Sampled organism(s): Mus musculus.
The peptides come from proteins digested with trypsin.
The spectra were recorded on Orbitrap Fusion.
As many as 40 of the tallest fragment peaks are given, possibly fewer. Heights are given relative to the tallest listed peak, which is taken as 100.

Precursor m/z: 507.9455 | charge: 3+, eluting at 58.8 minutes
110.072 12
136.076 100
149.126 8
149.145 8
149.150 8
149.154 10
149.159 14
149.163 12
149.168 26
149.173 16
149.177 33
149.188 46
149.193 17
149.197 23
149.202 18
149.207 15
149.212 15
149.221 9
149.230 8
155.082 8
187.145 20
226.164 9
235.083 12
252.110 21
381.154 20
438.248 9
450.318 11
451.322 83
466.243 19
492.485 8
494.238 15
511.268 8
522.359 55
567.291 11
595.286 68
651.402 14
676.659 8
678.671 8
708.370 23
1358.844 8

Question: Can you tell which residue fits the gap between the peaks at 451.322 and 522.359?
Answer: Here the gap is 71.037, a match for alanine (A) with its residue mass of 71.037.

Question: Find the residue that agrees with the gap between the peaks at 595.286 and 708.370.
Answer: The difference is 113.084, which corresponds to leucine or isoleucine (L/I), residue mass 113.084.

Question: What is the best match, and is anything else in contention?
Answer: TLNHEIYEAK(tmtpro) (very high)

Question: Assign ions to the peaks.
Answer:
136.076	Imm-Y
451.322	y1
595.286	b5
522.359	y2
708.370	b6
252.110	internal-NH
187.145	a2
381.154	internal-NHE
466.243	b4
494.238	internal-LNHE
651.402	y3
110.072	Imm-H
567.291	a5
226.164	y1^2
438.248	a4

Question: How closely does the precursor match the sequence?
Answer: The calculated m/z equals 507.9459; accordingly, the error equals -0.8 ppm.